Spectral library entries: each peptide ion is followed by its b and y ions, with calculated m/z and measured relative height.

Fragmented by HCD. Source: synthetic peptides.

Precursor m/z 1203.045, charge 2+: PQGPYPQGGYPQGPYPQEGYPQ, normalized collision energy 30
147.076   13% = y1
226.119   15% = b2
244.129   100% = y2
283.140   3% = b3
407.193   4% = y3
543.256   17% = b5
768.367   11% = b7
818.368   15% = y7
825.389   2% = b8
882.410   4% = b9
1045.474   29% = b10
1135.505   4% = y10
1142.526   2% = b11
1270.585   13% = b12
1327.607   5% = b13
1360.617   10% = y12
1587.723   18% = b15

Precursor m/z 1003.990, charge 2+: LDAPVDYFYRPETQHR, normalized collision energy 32
175.119   26% = y1
229.118   4% = b2
300.155   3% = b3
397.208   2% = b4
440.236   1% = y3
541.284   10% = y4
543.776   1% = y8^2
617.310   2% = y9^2
698.841   60% = y10^2
756.355   2% = y11^2
767.379   17% = y6
854.416   5% = y13^2
889.934   100% = y14^2
1240.600   3% = b10
1466.695   2% = b12
1695.801   2% = b14
1832.860   4% = b15

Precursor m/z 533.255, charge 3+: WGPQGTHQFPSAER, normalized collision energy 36
175.119   21% = y1
244.108   5% = b2
280.145   8% = y5^2
304.162   2% = y2
341.161   2% = b3
375.199   3% = y3
382.677   9% = b7^2
462.231   14% = y4
469.219   3% = b4
486.238   10% = y8^2
526.241   2% = b5
536.762   1% = y9^2
559.283   100% = y5
565.273   8% = y10^2
612.283   4% = b11^2
629.302   3% = y11^2
677.829   14% = y12^2
706.352   68% = y6
764.347   3% = b7
834.410   30% = y7
971.469   16% = y8
1072.517   4% = y9
1129.538   13% = y10
1257.597   3% = y11

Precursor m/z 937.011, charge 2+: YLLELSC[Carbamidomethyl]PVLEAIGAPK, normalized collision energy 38
147.113   6% = y1
244.166   54% = y2
277.155   100% = b2
315.203   6% = y3
372.224   34% = y4
390.239   21% = b3
485.308   16% = y5
519.281   14% = b4
556.345   17% = y6
685.388   9% = y7
798.472   9% = y8
897.540   3% = y9
994.593   23% = y10
1154.624   5% = y11
1241.656   9% = y12
1354.740   3% = y13

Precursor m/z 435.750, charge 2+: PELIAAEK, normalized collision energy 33
147.113   53% = y1
227.103   100% = b2
266.160   1% = y5^2
276.155   25% = y2
340.187   47% = b3
347.193   41% = y3
418.230   64% = y4
453.271   8% = b4
524.308   8% = b5
531.314   35% = y5
595.345   4% = b6
644.398   69% = y6
773.440   54% = y7

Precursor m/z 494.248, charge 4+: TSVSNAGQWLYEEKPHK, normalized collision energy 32
147.113   55% = y1
189.087   33% = b2
284.172   8% = y2
288.155   8% = b3
375.187   15% = b4
381.224   73% = y3
465.738   58% = y7^2
489.230   50% = b5
509.319   23% = y4
522.280   61% = y8^2
560.267   17% = b6
615.319   81% = y9^2
617.289   11% = b7
638.362   26% = y5
679.349   16% = y10^2
707.859   34% = y11^2
743.378   13% = y12^2
767.405   45% = y6
800.399   8% = y13^2
843.915   11% = y14^2
930.468   100% = y7
1043.552   36% = y8

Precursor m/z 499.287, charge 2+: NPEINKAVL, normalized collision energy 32
132.102   100% = y1
212.103   44% = b2
231.170   37% = y2
341.146   50% = b3
384.206   13% = b7^2
430.302   20% = y4
442.266   95% = y8^2
454.230   16% = b4
544.345   32% = y5
568.273   9% = b5
657.429   32% = y6
696.367   15% = b6
767.405   53% = b7
786.472   17% = y7
866.473   14% = b8

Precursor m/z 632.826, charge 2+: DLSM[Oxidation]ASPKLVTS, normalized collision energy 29
106.050   32% = y1
207.098   100% = y2
229.118   39% = b2
306.166   3% = y3
316.150   14% = b3
401.737   6% = y8^2
419.250   4% = y4
463.186   5% = b4
475.255   3% = y9^2
518.771   8% = y10^2
534.223   9% = b5
547.345   3% = y5
580.305   8% = b11^2
621.255   10% = b6
644.398   36% = y6
731.430   28% = y7
802.467   27% = y8
846.403   5% = b8
949.502   11% = y9
959.487   25% = b9
1036.534   14% = y10
1058.555   32% = b10

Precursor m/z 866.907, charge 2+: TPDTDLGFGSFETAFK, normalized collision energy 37
147.113   52% = y1
199.108   47% = b2
294.181   87% = y2
314.135   100% = b3
365.218   42% = y3
415.182   14% = b4
466.266   75% = y4
530.209   60% = b5
595.309   32% = y5
643.293   8% = b6
700.315   11% = b7
742.377   19% = y6
829.409   22% = y7
847.383   4% = b8
886.430   55% = y8
904.405   6% = b9
991.437   5% = b10
1033.499   26% = y9
1090.520   73% = y10
1138.505   3% = b11
1203.604   21% = y11
1267.548   2% = b12
1318.631   11% = y12
1419.679   10% = y13
1534.706   7% = y14